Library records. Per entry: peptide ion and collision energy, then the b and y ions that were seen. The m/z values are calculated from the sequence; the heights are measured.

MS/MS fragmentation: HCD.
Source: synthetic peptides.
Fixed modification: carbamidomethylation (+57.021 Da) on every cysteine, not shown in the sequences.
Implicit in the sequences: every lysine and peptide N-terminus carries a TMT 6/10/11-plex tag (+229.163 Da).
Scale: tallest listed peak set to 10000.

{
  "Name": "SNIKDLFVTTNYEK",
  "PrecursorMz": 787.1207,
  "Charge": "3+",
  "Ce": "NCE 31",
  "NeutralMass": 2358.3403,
  "peak_mz": [317.202, 376.276, 451.297, 505.318, 508.811, 565.353, 638.887, 668.382, 688.421, 738.945, 782.425, 789.469, 846.490, 883.472, 908.516, 928.022, 984.520, 992.543, 1083.588, 1129.698, 1230.657, 1343.741, 1375.835],
  "relInt": [800, 3999, 800, 2800, 10000, 3201, 6802, 2400, 6802, 2800, 5601, 1200, 2000, 2800, 400, 800, 5601, 800, 2000, 400, 1200, 2000, 400],
  "ann": ["b1", "y1", "b4++", "y2", "b5++", "b6++", "b7++", "y3", "b8++", "b9++", "y4", "b10++", "b11++", "y5", "y11++", "b12++", "y6", "b13++", "y7", "b6", "y8", "y9", "b8"]
}

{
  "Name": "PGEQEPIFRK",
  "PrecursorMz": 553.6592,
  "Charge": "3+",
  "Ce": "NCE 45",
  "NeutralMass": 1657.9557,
  "peak_mz": [266.692, 340.226, 376.276, 384.244, 445.295, 509.816, 513.287, 573.845, 641.346, 642.351, 666.877, 679.445, 770.388, 792.529, 867.441, 889.582, 980.525, 1018.625, 1127.593, 1332.747],
  "relInt": [400, 300, 8901, 3899, 6401, 300, 10000, 900, 7798, 1899, 900, 600, 8398, 200, 1000, 3799, 800, 800, 1000, 1700],
  "ann": ["y2++", "y3++", "y1", "b2", "y5++", "y6++", "b3", "y7++", "b4", "b9++", "y9++", "y3", "b5", "y4", "b6", "y5", "b7", "y6", "b8", "y9"]
}

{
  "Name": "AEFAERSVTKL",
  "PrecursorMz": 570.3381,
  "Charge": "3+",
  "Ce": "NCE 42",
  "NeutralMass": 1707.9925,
  "peak_mz": [132.102, 301.207, 430.250, 466.808, 467.253, 489.360, 510.769, 531.329, 566.848, 577.318, 590.407, 610.827, 640.382, 648.355, 704.904, 1220.647],
  "relInt": [700, 4199, 9399, 3701, 3301, 5298, 1000, 400, 900, 8701, 10000, 800, 3799, 8701, 1600, 700],
  "ann": ["y1", "b1", "b2", "y6++", "b6++", "y2", "b7++", "y7++", "y8++", "b3", "y3", "b9++", "y9++", "b4", "y10++", "b9"]
}

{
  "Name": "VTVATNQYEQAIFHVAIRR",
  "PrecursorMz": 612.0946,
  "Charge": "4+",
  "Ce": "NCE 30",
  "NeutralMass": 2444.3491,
  "peak_mz": [175.119, 329.239, 430.286, 449.772, 506.314, 515.341, 529.355, 541.833, 544.299, 600.392, 605.862, 670.383, 701.440, 751.915, 815.482, 815.944, 872.966, 923.490, 943.541],
  "relInt": [1500, 600, 1400, 900, 900, 200, 4199, 1700, 300, 6602, 4199, 8799, 2900, 10000, 1600, 3301, 1899, 800, 1300],
  "ann": ["y1", "b1", "b2", "y7++", "y8++", "y4", "b3", "y9++", "y13+++", "b4", "y10++", "y11++", "b5", "y12++", "b6", "y13++", "y14++", "y15++", "b7"]
}

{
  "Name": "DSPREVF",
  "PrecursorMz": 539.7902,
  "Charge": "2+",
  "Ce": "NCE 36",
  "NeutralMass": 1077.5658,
  "peak_mz": [166.086, 265.155, 343.195, 345.197, 407.716, 432.229, 457.251, 550.298, 647.351, 734.383],
  "relInt": [2500, 700, 3000, 3999, 4800, 3701, 1899, 300, 1899, 10000],
  "ann": ["y1", "y2", "b4++", "b1", "b5++", "b2", "b6++", "y4", "y5", "y6"]
}